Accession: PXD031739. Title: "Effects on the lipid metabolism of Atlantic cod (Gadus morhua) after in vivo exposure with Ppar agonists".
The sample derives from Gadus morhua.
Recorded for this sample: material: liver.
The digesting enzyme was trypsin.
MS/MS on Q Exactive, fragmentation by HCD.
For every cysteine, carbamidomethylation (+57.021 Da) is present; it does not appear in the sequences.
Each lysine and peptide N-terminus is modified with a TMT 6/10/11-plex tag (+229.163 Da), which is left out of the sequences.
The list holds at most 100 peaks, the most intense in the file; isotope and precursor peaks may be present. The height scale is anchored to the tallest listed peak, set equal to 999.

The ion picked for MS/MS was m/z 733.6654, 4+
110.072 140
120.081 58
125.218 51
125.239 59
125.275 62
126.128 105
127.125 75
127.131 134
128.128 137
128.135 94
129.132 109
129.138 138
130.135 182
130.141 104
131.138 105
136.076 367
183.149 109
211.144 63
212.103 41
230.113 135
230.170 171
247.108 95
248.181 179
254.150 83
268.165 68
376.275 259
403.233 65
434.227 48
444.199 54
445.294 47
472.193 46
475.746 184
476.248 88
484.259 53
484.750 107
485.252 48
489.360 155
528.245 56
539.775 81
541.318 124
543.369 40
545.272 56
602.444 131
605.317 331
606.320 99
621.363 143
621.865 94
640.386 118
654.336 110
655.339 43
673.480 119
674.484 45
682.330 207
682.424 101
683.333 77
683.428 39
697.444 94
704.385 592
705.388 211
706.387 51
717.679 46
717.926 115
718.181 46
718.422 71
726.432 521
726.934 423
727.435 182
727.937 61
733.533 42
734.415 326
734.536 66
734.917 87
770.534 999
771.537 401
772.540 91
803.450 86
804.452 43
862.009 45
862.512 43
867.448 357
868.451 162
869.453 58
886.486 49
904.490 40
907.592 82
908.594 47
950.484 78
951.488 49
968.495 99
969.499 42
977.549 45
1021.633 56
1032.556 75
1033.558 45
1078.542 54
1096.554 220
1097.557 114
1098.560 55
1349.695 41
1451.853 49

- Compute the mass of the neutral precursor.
  Multiplying (m/z − 1.00728) by 4 gives a neutral mass of 2930.632 Da.

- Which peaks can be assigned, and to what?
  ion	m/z
y1 +K	376.275
y2 +L	489.360
y3 +L	602.444
y4 +A	673.480
y5 +P	770.534
y6 +H	907.592
y7 +N	1021.633
y9 2+ +GY	621.363
y11 +PI	1451.853
y11 2+	726.432
y14 2+ +ASI	862.009
b3 +M[Oxidation]LD	605.317
b4 +V	704.385
b5 +Y	867.448
b6 +T	968.495
b7 +Q	1096.554
b3-CH4SO	541.318
b4-CH4SO	640.386
b5-CH4SO	803.450
b6-H2O	950.484
b7-CH4SO	1032.556
b7-H2O	1078.542
b10-H2O	1349.695
int. IP-CO	183.149
int. IP	211.144
int. TQ-H2O	212.103
int. TQ	230.113
int. PIG	268.165
int. GYNH	472.193
int. PIGYN	545.272
int. PIGYNH	682.330
Imm-H	110.072
Imm-Y	136.076
tag ion	230.170
reporter	126.128
reporter	127.125
reporter	127.131
reporter	128.128
reporter	128.135
reporter	129.132
reporter	129.138
reporter	130.135
reporter	130.141
reporter	131.138
b3 isotope	606.320
y9 2+ isotope	621.865
y4 isotope	674.484
int. PIGYNH isotope	683.333
b4 isotope	705.388
b4 2nd isotope	706.387
y11 2+ isotope	726.934
y11 2+ 2nd isotope	727.435
y11 2+ 3rd isotope	727.937
y5 isotope	771.537
y5 2nd isotope	772.540
b5-CH4SO isotope	804.452
y14 2+ isotope	862.512
b5 isotope	868.451
b5 2nd isotope	869.453
y6 isotope	908.594
b6-H2O isotope	951.488
b6 isotope	969.499
b7-CH4SO isotope	1033.558
b7 isotope	1097.557
b7 2nd isotope	1098.560

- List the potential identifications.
  M[Oxidation]LDVYTQIASIPIGYNHPALLK
Probability correct: 99%